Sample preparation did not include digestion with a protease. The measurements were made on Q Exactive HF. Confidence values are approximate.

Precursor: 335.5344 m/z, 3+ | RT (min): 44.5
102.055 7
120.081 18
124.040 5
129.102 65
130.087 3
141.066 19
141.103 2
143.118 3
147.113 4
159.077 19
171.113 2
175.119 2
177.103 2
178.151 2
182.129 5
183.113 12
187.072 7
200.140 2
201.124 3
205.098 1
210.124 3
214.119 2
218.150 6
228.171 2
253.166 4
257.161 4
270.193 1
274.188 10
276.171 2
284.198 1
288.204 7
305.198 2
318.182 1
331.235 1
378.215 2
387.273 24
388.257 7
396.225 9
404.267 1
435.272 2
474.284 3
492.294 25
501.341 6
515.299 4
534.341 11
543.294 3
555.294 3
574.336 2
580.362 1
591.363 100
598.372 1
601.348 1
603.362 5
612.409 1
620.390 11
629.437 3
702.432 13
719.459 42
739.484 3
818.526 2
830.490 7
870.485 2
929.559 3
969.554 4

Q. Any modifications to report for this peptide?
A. No, none to report.

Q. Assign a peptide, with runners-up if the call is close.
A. GEVKGFLRV (0.99)

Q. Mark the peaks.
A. 274.188 y2; 387.273 y3; 534.341 y4; 591.363 y5; 719.459 y6; 818.526 y7; 474.284 y8(2+); 187.072 b2; 257.161 y2-NH3; 574.336 y5-NH3; 702.432 y6-NH3; 929.559 y8-H2O; 396.225 b4-H2O; 870.485 b8-NH3; 159.077 a2; 177.103 int(GF-CO); 205.098 int(GF); 228.171 int(VK); 270.193 int(LR); 318.182 int(GFL); 102.055 imm(E); 120.081 imm(F)

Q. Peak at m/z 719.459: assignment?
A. mz=719.459; ion=y6; description=the last 6 residues (KGFLRV), charge 1+

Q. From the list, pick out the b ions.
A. b2.